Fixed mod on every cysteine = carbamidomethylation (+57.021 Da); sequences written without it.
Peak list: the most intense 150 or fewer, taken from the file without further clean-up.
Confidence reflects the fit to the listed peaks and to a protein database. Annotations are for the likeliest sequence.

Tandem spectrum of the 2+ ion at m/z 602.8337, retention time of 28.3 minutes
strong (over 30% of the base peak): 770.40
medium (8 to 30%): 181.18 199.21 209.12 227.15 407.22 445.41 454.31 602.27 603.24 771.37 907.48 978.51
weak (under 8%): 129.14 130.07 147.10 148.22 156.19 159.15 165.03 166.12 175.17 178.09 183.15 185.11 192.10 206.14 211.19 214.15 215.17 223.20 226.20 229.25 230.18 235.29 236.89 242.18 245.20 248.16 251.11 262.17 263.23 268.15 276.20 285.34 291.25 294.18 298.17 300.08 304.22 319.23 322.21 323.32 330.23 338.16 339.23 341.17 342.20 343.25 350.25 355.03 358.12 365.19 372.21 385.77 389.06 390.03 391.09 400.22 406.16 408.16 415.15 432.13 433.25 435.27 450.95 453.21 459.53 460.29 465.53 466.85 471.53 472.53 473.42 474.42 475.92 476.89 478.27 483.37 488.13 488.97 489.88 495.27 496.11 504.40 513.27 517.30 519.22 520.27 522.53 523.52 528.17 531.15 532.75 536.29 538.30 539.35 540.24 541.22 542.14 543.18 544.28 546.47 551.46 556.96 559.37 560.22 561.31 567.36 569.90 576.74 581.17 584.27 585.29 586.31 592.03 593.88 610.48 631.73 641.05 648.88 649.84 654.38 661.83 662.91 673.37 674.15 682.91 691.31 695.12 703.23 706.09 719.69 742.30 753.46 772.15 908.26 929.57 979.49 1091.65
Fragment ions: 276.20 -> y2 +PC, 560.22 -> y4 +QR, 673.37 -> y5 +L, 770.40 -> y6 +P, 385.77 -> y6++, 907.48 -> y7 +H, 454.31 -> y7++, 978.51 -> y8 +A, 227.15 -> b2 +LL, 435.27 -> b4 +AH, 753.46 -> y6-NH3, 209.12 -> b2-H2O, 199.21 -> a2, 407.22 -> a4, 593.88 -> p-H2O++, 561.31 -> y4 M+1, 771.37 -> y6 M+1, 979.49 -> y8 M+1
ID: LLAHPLQRPC
How sure: firm
Alternatives: none close
Formula: C53H89N17O13S; Intensity explained: 46%; Protein match: BRISC and BRCA1-A complex member 1 (BABAM1, Q9NWV8); Position in protein: 298-307; Protein's organism: Homo sapiens; Precursor neutral mass: 1203.653 Da; Cleavage: one end was not made by the enzyme; Order taken from the database: Q7-R8, P9-C10

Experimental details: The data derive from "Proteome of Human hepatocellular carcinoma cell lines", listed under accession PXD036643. In terms of species, the sample is from Homo sapiens. The proteins had been digested by trypsin. Spectra were acquired by HCD fragmentation; the instrument was Q Exactive HF. Expect fragment mass errors of up to 0.5 m/z.